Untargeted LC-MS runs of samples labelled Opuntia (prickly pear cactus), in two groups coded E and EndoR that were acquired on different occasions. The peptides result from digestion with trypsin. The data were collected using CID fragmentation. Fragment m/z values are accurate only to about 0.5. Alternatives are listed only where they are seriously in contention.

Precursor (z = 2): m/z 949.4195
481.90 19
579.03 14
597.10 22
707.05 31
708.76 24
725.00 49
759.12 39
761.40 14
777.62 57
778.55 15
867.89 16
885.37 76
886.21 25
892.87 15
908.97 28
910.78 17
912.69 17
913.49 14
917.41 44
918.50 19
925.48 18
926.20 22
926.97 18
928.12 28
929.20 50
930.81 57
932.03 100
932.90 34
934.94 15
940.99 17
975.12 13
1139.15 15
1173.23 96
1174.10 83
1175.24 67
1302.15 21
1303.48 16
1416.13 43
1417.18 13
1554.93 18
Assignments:
mz,ion
1173.23,y(11)
1174.10,y(11) iso1
885.37,y(16)++
777.62,y(14)++
725.00,b(6)
1416.13,y(13)
759.12,y(7)
707.05,b(6)-H2O
708.76,y(13)++
1302.15,y(12) or b(11)
481.90,b(4)
940.99,p-NH3++
1139.15,b(10)
579.03,b(5)-NH3 or y(6)-NH3
975.12,y(9)
1417.18,y(13) iso1
First choice: KSEHNEPTSEYGSGYGR (fairly high)
Mods: none; Precursor error: +0.3 ppm; Intensity explained: 47%; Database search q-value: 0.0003; Measured neutral mass: 1896.824 Da